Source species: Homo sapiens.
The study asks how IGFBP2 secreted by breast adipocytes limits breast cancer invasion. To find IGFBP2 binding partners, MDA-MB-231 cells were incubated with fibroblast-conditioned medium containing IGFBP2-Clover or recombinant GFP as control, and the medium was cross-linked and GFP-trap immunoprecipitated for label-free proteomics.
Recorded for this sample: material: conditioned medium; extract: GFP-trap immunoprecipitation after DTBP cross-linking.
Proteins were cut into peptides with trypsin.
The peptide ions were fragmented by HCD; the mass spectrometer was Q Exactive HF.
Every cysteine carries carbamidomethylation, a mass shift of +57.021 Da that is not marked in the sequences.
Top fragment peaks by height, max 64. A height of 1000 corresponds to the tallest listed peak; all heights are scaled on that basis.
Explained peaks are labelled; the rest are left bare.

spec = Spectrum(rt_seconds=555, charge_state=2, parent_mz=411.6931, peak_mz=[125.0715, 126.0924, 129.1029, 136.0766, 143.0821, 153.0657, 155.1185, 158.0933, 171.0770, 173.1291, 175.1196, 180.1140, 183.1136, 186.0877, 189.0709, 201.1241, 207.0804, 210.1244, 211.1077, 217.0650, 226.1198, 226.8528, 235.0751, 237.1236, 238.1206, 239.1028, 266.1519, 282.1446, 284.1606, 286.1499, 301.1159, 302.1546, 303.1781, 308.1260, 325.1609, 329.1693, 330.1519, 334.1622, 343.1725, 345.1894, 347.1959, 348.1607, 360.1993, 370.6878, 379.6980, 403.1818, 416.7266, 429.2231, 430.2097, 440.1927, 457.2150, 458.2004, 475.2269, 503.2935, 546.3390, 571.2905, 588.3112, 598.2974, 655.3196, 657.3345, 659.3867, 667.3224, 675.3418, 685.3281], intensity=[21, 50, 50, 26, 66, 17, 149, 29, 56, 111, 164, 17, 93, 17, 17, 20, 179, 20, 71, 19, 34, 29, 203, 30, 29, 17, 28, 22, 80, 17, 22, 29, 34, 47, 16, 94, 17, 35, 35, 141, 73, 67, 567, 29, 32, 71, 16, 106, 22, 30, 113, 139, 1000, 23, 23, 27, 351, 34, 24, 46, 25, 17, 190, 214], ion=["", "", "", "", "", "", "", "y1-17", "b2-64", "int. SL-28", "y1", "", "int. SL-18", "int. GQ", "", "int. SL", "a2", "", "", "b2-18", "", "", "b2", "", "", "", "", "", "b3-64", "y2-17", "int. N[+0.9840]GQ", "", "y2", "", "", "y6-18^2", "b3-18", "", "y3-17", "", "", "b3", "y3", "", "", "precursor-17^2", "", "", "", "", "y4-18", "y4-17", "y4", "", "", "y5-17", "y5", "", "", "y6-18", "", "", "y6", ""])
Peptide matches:
  M[+15.9949]SLN[+0.9840]GQR	high
Chemical formula: C31H55N11O13S | Calculated monoisotopic mass: 821.3702 Da | Precursor mass error: +1.8 ppm | Explained intensity: 70% | Bonds covered: 6 of 6 | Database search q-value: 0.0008 | Source protein: Insulin-like growth factor-binding protein 2 (IGFBP2, P18065) | Residues: 274-280 | Taxon: Homo sapiens | Neutral mass: 821.372 Da